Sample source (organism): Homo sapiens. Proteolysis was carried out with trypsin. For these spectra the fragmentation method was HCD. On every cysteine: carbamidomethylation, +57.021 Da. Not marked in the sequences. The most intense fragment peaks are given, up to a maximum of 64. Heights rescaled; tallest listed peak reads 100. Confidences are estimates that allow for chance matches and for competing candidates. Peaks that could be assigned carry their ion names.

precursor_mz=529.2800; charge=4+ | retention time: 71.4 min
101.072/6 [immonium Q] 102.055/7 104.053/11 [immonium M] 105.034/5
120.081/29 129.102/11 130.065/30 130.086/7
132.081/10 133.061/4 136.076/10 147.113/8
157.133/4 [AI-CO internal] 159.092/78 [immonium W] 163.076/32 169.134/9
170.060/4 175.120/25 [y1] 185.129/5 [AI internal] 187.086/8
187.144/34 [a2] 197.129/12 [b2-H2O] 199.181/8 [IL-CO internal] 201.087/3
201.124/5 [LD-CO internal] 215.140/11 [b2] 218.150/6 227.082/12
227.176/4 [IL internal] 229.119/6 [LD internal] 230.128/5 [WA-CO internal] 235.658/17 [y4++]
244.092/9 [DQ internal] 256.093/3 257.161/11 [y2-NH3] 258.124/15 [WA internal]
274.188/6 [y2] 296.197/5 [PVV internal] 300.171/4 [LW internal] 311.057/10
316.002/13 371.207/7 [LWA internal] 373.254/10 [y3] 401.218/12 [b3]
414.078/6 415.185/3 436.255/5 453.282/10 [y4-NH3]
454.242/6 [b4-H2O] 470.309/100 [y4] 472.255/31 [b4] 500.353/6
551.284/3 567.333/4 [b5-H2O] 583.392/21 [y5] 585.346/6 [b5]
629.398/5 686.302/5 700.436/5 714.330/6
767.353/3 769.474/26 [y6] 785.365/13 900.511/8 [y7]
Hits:
- TLWAILDGTDQMWLPVVR, probability 90%
PTMs: none
Calculated monoisotopic mass: 2113.1030 Da
Error: -5.7 ppm
Intensity explained: 65%
Cleavages seen: 11 of 17
Protein: Phosphoglycerate mutase 2 (PGAM2, P15259)
Position in protein: 66-83
Residues the ladder does not order: T1-L2, L6-Q11